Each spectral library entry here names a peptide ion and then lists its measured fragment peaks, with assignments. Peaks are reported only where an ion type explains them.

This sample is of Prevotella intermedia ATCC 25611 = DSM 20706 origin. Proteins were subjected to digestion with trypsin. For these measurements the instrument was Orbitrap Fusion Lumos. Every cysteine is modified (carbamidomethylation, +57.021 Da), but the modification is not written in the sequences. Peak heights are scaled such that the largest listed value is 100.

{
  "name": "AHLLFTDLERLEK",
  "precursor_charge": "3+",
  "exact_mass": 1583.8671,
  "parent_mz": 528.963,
  "ions": [[102.05, 3, "E immonium"], [110.07, 16, "H immonium"], [120.08, 48, "F immonium"], [129.10, 16, "y1-H2O"], [130.09, 15, "y1-NH3"], [147.11, 20, "y1"], [181.11, 24, "a2"], [199.18, 24, "int(LL-CO)"], [209.10, 100, "b2"], [217.08, 2, "int(TD)"], [221.13, 4, "int(FT-CO)"], [223.16, 6, "int(HL-CO)"], [227.18, 16, "int(LL)"], [233.16, 12, "int(LF-CO)"], [249.12, 21, "int(FT)"], [251.15, 10, "int(HL)"], [258.14, 4, "y2-H2O"], [261.16, 5, "int(LF)"], [273.17, 2, "y4++"], [276.16, 3, "y2"], [304.18, 4, "b3-H2O"], [322.19, 40, "b3"], [364.15, 2, "int(FTD)"], [374.24, 3, "int(LLF)"], [389.24, 2, "y3"], [394.24, 16, "y6++"], [399.23, 3, "int(LER)"], [407.28, 2, "a4"], [435.27, 14, "b4"], [451.75, 3, "y7++"], [502.27, 8, "y8++"], [505.28, 25, "y12+++"], [545.34, 8, "y4"], [566.80, 4, "y9-H2O++"], [575.81, 25, "y9++"], [582.34, 8, "b5"], [598.83, 2, "b10++"], [623.34, 6, "y10-H2O++"], [632.35, 25, "y10++"], [656.37, 4, "y5-H2O"], [657.36, 3, "y5-NH3"], [674.38, 18, "y5"], [688.89, 26, "y11++"], [757.42, 2, "y12++"], [769.45, 2, "y6-H2O"], [787.47, 21, "y6"], [798.41, 6, "b7"], [884.48, 3, "y7-H2O"], [885.47, 3, "y7-NH3"], [902.49, 25, "y7"], [985.53, 3, "y8-H2O"], [986.52, 3, "y8-NH3"], [1003.54, 31, "y8"], [1132.59, 3, "y9-H2O"], [1150.61, 25, "y9"], [1263.69, 2, "y10"]]
}
Certainty: very strong, 99%

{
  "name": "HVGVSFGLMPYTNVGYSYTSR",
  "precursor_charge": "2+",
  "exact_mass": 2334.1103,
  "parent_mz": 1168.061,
  "ions": [[110.07, 43, "H immonium"], [120.08, 1, "F immonium"], [136.08, 2, "Y immonium"], [175.12, 8, "y1"], [209.14, 91, "a2"], [226.12, 2, "int(GVS-H2O)"], [237.13, 69, "b2"], [244.13, 2, "int(GVS)"], [262.15, 4, "y2"], [276.15, 18, "b3-H2O"], [292.13, 4, "int(SFG)"], [294.16, 21, "b3"], [318.18, 2, "int(FGL)"], [343.20, 1, "int(VGVS)"], [344.16, 2, "int(PYT-H2O)"], [346.17, 2, "y3-NH3"], [362.17, 2, "int(PYT)"], [363.20, 3, "y3"], [365.23, 18, "a4"], [393.22, 24, "b4"], [405.21, 2, "int(SFGL)"], [452.26, 2, "a5"], [462.25, 7, "b5-H2O"], [476.21, 4, "int(PYTN)"], [480.26, 7, "b5"], [509.24, 2, "y4-NH3"], [526.26, 5, "y4"], [575.28, 5, "int(PYTNV)"], [599.33, 6, "a6"], [609.31, 4, "b6-H2O"], [613.29, 8, "y5"], [627.32, 6, "b6"], [656.35, 2, "a7"], [666.34, 2, "b7-H2O"], [684.35, 12, "b7"], [769.44, 15, "a8"], [776.36, 5, "y6"], [779.42, 3, "b8-H2O"], [797.43, 24, "b8"], [816.35, 2, "y7-NH3"], [833.38, 16, "y7"], [900.48, 6, "a9"], [910.46, 2, "b9-H2O"], [928.47, 21, "b9"], [932.45, 7, "y8"], [1029.46, 4, "y9-NH3"], [1046.49, 8, "y9"], [1147.54, 9, "y10"], [1159.06, 3, "prec-H2O++"], [1159.56, 5, "prec-NH3++"], [1188.59, 2, "b11"], [1310.60, 6, "y11"], [1389.64, 4, "y12-H2O"], [1390.63, 8, "y12-NH3"], [1403.68, 2, "b13"], [1407.65, 100, "y12"], [1502.74, 2, "b14"], [1520.68, 2, "y13-H2O"], [1521.68, 3, "y13-NH3"], [1538.69, 32, "y13"], [1651.78, 9, "y14"], [1708.80, 24, "y15"], [1855.86, 14, "y16"], [1924.89, 2, "y17-H2O"], [1925.89, 3, "y17-NH3"], [1942.90, 19, "y17"], [1943.90, 26, "y17 isotope"]]
}
Certainty: very strong, 99%

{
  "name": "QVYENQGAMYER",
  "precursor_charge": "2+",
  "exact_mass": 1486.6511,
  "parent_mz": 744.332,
  "ions": [[101.07, 8, "a1"], [112.09, 3, "R-NH3 immonium"], [129.07, 4, "int(GA)"], [136.08, 75, "Y immonium"], [175.12, 30, "y1"], [200.14, 73, "a2"], [210.12, 28, "b2-H2O"], [211.11, 9, "b2-NH3"], [216.10, 4, "int(EN-CO)"], [226.08, 6, "int(EN-H2O)"], [228.13, 54, "b2"], [243.11, 5, "int(NQ)"], [244.09, 3, "int(EN)"], [265.12, 8, "int(YE-CO)"], [293.11, 26, "int(YE)"], [304.16, 12, "y2"], [373.19, 6, "b3-H2O"], [374.17, 9, "b3-NH3"], [391.20, 5, "b3"], [407.16, 6, "int(YEN)"], [450.20, 4, "y3-NH3"], [467.23, 18, "y3"], [502.23, 4, "b4-H2O"], [598.26, 20, "y4"], [669.30, 12, "y5"], [709.30, 4, "y6-NH3"], [726.32, 65, "y6"], [735.33, 37, "prec-H2O++"], [837.36, 10, "y7-NH3"], [854.38, 28, "y7"], [951.40, 8, "y8-NH3"], [968.43, 50, "y8"], [1079.46, 8, "y9-H2O"], [1080.45, 9, "y9-NH3"], [1097.47, 41, "y9"], [1243.50, 6, "y10-NH3"], [1260.53, 100, "y10"]]
}
Certainty: very strong, 99%